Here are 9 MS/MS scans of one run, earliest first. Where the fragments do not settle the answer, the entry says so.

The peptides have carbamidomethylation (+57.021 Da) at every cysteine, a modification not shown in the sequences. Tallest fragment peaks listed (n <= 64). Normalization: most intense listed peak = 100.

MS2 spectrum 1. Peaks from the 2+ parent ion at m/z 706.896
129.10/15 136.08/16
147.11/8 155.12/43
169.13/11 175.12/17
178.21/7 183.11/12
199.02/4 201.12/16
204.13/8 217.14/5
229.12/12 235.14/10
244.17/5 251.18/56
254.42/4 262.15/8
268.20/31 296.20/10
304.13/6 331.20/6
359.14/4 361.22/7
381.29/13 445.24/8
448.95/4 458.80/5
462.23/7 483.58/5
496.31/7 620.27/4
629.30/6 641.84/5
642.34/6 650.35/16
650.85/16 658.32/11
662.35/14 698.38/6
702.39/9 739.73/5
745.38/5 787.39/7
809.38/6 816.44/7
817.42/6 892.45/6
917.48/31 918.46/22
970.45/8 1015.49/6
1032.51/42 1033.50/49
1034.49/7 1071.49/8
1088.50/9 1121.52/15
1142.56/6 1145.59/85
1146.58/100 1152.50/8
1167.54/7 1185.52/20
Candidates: {"(+26)-IKIDTNNQVVSR": "medium, 80%"}
Precursor neutral mass: 1411.777 Da
Marked peaks:
175.12	y(1)
251.18	b(2)-17
262.15	y(2)
268.20	b(2)
361.22	y(3)
381.29	b(3)
496.31	b(4)
698.38	p-17^2
702.39	y(6)
816.44	y(7)
917.48	y(8)
1015.49	y(9)-17
1032.51	y(9)
1033.50	y(9) M+1
1145.59	y(10)
1146.58	y(10) M+1

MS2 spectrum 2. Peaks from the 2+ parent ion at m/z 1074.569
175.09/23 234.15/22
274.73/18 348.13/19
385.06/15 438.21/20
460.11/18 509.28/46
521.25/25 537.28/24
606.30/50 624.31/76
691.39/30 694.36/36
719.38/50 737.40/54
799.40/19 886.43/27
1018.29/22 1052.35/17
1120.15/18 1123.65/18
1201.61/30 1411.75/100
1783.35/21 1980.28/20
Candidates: {"VVGSGHSIPITTISSW(ox)YLSK": "very low, 35%"}
Precursor neutral mass: 2147.123 Da
Marked peaks:
234.15	y(2)
509.28	a(6)
537.28	b(6)
606.30	b(7)-18
624.31	b(7)
694.36	y(5)-18
719.38	b(8)-18
737.40	b(8)
799.40	y(6)
886.43	y(7)
1201.61	y(10)
1411.75	y(12)

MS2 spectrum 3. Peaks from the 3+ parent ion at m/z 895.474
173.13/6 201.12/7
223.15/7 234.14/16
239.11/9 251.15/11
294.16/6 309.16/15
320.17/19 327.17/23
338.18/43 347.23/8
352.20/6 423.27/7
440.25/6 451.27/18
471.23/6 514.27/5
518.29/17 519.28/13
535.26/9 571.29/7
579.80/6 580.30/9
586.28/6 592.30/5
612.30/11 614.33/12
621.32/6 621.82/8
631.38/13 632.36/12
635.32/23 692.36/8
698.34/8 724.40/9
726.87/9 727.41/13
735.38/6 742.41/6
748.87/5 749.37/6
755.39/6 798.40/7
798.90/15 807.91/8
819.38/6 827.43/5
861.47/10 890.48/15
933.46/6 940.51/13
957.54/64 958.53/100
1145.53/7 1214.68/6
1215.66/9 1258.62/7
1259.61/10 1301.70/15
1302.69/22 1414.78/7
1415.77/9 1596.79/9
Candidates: {"VTHLYLYHNQLSGSIPTQIGN(deam)LSK": "medium, 75%", "VTHLYLYHNQLSGSIPTQ(deam)IGNLSK": "very low, 15%"}
Localization is not certain.
Precursor neutral mass: 2683.400 Da
Marked peaks, taking the likeliest candidate:
173.13	a(2)
201.12	b(2)
223.15	internal HL-28
234.14	y(2)
239.11	internal TH
251.15	internal HL
309.16	internal PTQ-18
320.17	b(3)-18
327.17	internal PTQ
338.18	b(3)
347.23	y(3)
352.20	internal THL
423.27	a(4)
440.25	internal IPTQ
451.27	b(4)
514.27	b(8)^2
519.28	y(5)
571.29	b(9)^2
612.30	internal PTQIGN(deam)
614.33	b(5)
632.36	y(6)
635.32	b(10)^2
726.87	b(12)-17^2
727.41	b(6)
735.38	b(12)^2
742.41	y(7)-18
798.40	b(14)-18^2
798.90	b(14)-17^2
861.47	y(8)
890.48	b(7)
940.51	y(9)-18
958.53	y(9)
1215.66	y(12)
1302.69	y(13)
1415.77	y(14)
1596.79	b(14)-17

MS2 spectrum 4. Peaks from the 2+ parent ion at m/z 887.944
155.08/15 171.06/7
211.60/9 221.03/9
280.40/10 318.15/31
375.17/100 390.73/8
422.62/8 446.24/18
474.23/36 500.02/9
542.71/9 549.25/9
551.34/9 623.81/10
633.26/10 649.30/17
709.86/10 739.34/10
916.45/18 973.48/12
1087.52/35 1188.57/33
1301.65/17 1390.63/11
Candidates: {"(+26)-AGYGVITGGGPGIMEAGNK": "fairly high, 90%"}
Monoisotopic mass: 1773.8720 Da
Matched intensity: 71%
Backbone bonds with an ion: 9 of 18
Precursor neutral mass: 1773.873 Da
Order taken from the database: A1-G2, P11-I13, M14-K19
Marked peaks:
155.08	b(2)
318.15	b(3)
375.17	b(4)
446.24	a(5)
474.23	b(5)
649.30	y(6)
916.45	y(9)
973.48	y(10)
1087.52	y(12)
1188.57	y(13)
1301.65	y(14)

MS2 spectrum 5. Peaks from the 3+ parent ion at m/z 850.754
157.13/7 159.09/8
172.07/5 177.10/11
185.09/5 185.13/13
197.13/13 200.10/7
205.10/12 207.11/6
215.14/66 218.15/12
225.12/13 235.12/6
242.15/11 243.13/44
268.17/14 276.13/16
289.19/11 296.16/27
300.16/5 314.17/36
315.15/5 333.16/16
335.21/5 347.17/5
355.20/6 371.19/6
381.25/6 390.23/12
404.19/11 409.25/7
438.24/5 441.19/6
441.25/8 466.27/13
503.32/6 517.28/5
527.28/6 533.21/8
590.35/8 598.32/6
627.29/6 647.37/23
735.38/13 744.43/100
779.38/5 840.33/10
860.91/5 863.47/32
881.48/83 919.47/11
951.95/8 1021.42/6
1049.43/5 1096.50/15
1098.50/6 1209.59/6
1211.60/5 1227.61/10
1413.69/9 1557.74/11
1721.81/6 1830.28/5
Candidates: {"EIALGFQAYGSWGAW(diox)HPGSITAAK": "medium, 80%"}
Precursor neutral mass: 2549.240 Da
Marked peaks:
157.13	internal IA-28
159.09	immonium W
177.10	internal GF-28
185.13	internal IA
200.10	internal QA
205.10	internal GF
215.14	a(2)
218.15	y(2)
225.12	b(2)-18
235.12	internal HP
242.15	internal ALG
243.13	b(2)
276.13	internal FQ
289.19	y(3)
296.16	b(3)-18
314.17	b(3)
315.15	internal WGA
333.16	internal GFQ
347.17	internal FQA
355.20	internal PGSI
390.23	y(4)
404.19	internal GFQA
409.25	b(4)-18
441.25	y(9)^2
466.27	b(5)-18
503.32	y(5)
527.28	internal PGSITA
533.21	internal WGAW(diox)
590.35	y(6)
647.37	y(7)
744.43	y(8)
779.38	y(15)^2
860.91	y(16)^2
863.47	y(9)-18
881.48	y(9)
951.95	y(18)-17^2
1209.59	y(12)-18
1227.61	y(12)
1413.69	y(13)
1557.74	y(15)

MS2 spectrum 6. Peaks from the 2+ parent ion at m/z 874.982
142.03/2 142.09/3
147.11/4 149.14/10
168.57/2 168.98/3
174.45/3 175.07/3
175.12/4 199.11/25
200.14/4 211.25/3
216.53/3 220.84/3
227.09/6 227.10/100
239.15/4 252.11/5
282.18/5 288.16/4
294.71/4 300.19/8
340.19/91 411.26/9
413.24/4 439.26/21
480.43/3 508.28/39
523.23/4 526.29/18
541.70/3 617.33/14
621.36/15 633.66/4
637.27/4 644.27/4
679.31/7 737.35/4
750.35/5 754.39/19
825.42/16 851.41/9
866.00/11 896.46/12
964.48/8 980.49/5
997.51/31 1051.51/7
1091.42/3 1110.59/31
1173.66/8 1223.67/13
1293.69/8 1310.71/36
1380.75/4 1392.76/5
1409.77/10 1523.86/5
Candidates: {"(+26)-AELVSLITAAHNENIK": "fairly high, 90%"}
Monoisotopic mass: 1747.9468 Da
Matched intensity: 78%
Backbone bonds with an ion: 11 of 15
Precursor neutral mass: 1747.949 Da
Order taken from the database: A1-E2, N12-I15
Marked peaks:
147.11	y(1)
199.11	a(2)
227.10	b(2)
252.11	internal HN
282.18	internal LVS-18
300.19	internal LVS
340.19	b(3)
411.26	a(4)
439.26	b(4)
508.28	b(5)-18
526.29	b(5)
617.33	y(5)
621.36	b(6)-18
737.35	y(6)-17
754.39	y(6)
825.42	y(7)
896.46	y(8)
980.49	y(9)-17
997.51	y(9)
1110.59	y(10)
1223.67	y(11)
1293.69	y(12)-17
1310.71	y(12)
1392.76	y(13)-17
1409.77	y(13)

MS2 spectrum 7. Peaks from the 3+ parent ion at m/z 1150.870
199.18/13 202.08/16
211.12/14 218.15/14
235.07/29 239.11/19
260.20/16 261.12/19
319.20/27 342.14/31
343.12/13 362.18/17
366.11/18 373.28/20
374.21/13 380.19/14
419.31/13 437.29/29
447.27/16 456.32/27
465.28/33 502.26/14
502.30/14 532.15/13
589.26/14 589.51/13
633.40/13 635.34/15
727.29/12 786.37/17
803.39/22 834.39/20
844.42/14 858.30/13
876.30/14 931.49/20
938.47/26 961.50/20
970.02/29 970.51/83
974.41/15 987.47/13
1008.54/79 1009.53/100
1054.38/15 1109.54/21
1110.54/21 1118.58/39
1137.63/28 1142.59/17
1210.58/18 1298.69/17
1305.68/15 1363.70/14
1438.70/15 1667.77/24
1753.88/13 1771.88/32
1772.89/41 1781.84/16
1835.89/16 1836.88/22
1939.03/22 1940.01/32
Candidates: {"SM(ox)MGESDADINSSAVPTEFN(deam)TLKPYITTNTAK": "low, 50%", "SM(ox)MGESDADINSSAVPTEFNTLKPYITTN(deam)TAK": "very low, 10%"}
Localization is not certain.
Precursor neutral mass: 3449.588 Da
Marked peaks, taking the likeliest candidate:
218.15	y(2)
235.07	b(2)
319.20	y(3)
366.11	b(3)
374.21	internal PYI
502.30	internal LKPY
635.34	y(6)
876.30	b(9)-64
961.50	y(17)-18^2
970.51	y(17)^2
1008.54	y(9)
1142.59	y(21)^2
1940.01	y(17)

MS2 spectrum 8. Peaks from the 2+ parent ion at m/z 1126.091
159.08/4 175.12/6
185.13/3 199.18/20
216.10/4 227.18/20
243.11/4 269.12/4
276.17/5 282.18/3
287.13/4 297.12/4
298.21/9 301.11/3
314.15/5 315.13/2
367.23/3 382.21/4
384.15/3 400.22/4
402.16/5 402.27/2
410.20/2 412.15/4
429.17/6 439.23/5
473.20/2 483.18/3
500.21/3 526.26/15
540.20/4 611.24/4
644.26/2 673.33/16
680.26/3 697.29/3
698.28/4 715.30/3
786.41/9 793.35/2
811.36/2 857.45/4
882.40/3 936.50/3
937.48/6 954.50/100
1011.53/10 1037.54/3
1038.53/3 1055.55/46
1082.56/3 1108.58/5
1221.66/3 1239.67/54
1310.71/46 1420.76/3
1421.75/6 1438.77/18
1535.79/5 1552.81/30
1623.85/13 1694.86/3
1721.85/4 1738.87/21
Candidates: {"IIASQN(deam)ANQALATPALFSYTR": "high, 99%"}
Molecular formula: C100H159N27O32
Monoisotopic mass: 2250.1644 Da
Matched intensity: 86%
Backbone bonds with an ion: 17 of 20
Precursor neutral mass: 2250.167 Da
Order taken from the database: S4-Q5, L11-A12
Marked peaks:
159.08	internal AS
175.12	y(1)
185.13	internal IA
199.18	a(2)
216.10	internal SQ
227.18	b(2)
243.11	internal NQ
269.12	internal ASQ-18
276.17	y(2)
282.18	internal PAL
287.13	internal ASQ
298.21	b(3)
301.11	internal N(deam)AN
314.15	internal ANQ
315.13	internal QN(deam)A
367.23	b(4)-18
400.22	internal IASQ
402.16	internal ASQN(deam)
429.17	internal QN(deam)AN
439.23	y(3)
526.26	y(4)
673.33	y(5)
786.41	y(6)
857.45	y(7)
936.50	y(8)-18
937.48	y(8)-17
954.50	y(8)
1037.54	y(9)-18
1038.53	y(9)-17
1055.55	y(9)
1221.66	y(11)-18
1239.67	y(11)
1310.71	y(12)
1420.76	y(13)-18
1421.75	y(13)-17
1438.77	y(13)
1535.79	y(14)-17
1552.81	y(14)
1623.85	y(15)
1721.85	y(16)-17
1738.87	y(16)

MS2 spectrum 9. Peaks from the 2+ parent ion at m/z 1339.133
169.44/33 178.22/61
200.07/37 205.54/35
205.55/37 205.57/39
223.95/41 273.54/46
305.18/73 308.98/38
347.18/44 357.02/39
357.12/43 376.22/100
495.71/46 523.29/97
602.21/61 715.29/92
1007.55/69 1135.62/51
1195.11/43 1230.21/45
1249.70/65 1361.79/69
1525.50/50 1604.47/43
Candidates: {"CVN(-nh3)MNLQDDNEILQSGNLIFAGTK": "very low, 35%"}
Precursor neutral mass: 2676.251 Da
Marked peaks:
305.18	y(3)
357.12	b(3)
376.22	y(4)
523.29	y(5)
602.21	b(5)
715.29	b(6)
1007.55	y(10)
1361.79	y(13)

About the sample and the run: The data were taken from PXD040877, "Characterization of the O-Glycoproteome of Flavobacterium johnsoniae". Species of origin: Flavobacterium johnsoniae UW101. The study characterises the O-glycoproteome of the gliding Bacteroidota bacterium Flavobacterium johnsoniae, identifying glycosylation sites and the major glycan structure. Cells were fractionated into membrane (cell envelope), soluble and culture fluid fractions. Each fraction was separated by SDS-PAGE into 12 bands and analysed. Proteolytic enzyme: trypsin. Data acquired on Orbitrap Fusion Lumos.